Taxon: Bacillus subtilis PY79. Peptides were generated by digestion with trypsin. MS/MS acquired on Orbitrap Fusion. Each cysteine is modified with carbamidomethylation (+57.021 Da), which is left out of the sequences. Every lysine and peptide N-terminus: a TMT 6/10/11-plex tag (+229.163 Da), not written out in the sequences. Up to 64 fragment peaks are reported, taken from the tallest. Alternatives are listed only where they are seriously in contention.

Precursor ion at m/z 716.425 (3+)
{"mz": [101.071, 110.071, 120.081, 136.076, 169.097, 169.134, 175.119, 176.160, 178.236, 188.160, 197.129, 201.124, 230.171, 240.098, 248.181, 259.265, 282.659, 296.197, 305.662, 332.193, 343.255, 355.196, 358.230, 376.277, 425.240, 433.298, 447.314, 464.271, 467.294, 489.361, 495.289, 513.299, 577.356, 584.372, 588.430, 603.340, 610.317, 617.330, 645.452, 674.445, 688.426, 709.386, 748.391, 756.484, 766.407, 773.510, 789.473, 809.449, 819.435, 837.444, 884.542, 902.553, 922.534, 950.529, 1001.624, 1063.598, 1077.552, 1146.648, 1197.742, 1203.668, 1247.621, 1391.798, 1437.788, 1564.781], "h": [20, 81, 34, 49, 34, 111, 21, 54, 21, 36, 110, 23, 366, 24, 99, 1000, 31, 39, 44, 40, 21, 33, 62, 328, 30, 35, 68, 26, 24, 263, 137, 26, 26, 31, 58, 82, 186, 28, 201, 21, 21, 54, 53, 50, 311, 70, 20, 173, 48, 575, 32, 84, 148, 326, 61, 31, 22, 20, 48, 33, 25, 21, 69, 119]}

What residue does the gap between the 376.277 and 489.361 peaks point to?
Observed 113.084, residue mass 113.084, matched to leucine or isoleucine (L/I).

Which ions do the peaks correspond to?
y1 +K at 376.277 | y2 +L at 489.361 | y3 +V at 588.430 | y4 +G at 645.452 | y5 +Q at 773.510 | y6 +E at 902.553 | y7 +V at 1001.624 | y9 +PV at 1197.742 | b1 +Q at 358.230 | b2 +H at 495.289 | b3 +N(deam) at 610.317 | b3++ at 305.662 | b4 +V at 709.386 | b4++ at 355.196 | b5 +G at 766.407 | b6 +A at 837.444 | b7 +I at 950.529 | b9 +PV at 1146.648 | y5-NH3 at 756.484 | y6-H2O at 884.542 | b5-H2O at 748.391 | b6-H2O at 819.435 | a2 at 467.294 | a6 at 809.449 | a7 at 922.534 | internal-PV-CO at 169.134 | internal-PV at 197.129 | internal-PVV at 296.197 | internal-PVVE at 425.240 | Q immonium at 101.071 | H immonium at 110.071 | cleaved tag at 230.171

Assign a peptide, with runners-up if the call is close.
QHN(deam)VGAIPVVEQGVLK
Certainty: 0.99

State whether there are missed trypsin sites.
None present.

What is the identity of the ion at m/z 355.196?
The peak at m/z 355.196 is the ion b4++, which here means the first 4 residues (QHNV), charge 2+.